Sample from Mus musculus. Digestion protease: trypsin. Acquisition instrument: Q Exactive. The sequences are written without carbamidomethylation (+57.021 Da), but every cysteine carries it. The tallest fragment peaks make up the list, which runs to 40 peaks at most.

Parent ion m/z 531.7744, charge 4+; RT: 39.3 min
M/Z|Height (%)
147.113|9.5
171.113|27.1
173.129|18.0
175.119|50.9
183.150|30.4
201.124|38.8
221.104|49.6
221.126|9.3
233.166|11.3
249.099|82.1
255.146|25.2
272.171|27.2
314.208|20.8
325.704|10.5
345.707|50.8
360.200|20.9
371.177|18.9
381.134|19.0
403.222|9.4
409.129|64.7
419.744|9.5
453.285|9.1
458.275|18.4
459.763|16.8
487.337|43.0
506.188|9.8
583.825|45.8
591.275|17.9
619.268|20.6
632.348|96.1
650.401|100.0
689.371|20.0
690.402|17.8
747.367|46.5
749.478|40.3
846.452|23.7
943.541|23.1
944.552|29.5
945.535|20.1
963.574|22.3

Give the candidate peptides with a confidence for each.
[Gln->pyro-Glu]-QHCPLKNPTFLDYVRPR [99%]

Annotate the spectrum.
| m/z | ion |
|---|---|
| 632.348 | y10(2+) |
| 249.099 | b2 |
| 409.129 | b3 |
| 175.119 | y1 |
| 345.707 | y5(2+) |
| 221.104 | a2 |
| 747.367 | b6 |
| 583.825 | y9(2+) |
| 272.171 | y2 |
| 255.146 | y2-NH3 |
| 619.268 | b5 |
| 689.371 | y11(2+) |
| 381.134 | a3 |
| 371.177 | CPL internal |
| 591.275 | a5 |
| 690.402 | y5 |
| 459.763 | y7(2+) |
| 506.188 | b4 |
| 403.222 | y6(2+) |
| 453.285 | PLKN internal |

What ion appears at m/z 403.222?
The annotation at m/z 403.222 is y6(2+), which stands for the last 6 residues (DYVRPR), charge 2+.

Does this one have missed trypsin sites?
Missed cleavages: 1; C-terminal to K6.

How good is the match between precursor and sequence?
The m/z calculates to 531.7756, so the error is -2.3 ppm.

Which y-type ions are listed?
y1, y2, y5, y6, y7, y9, y10 and y11.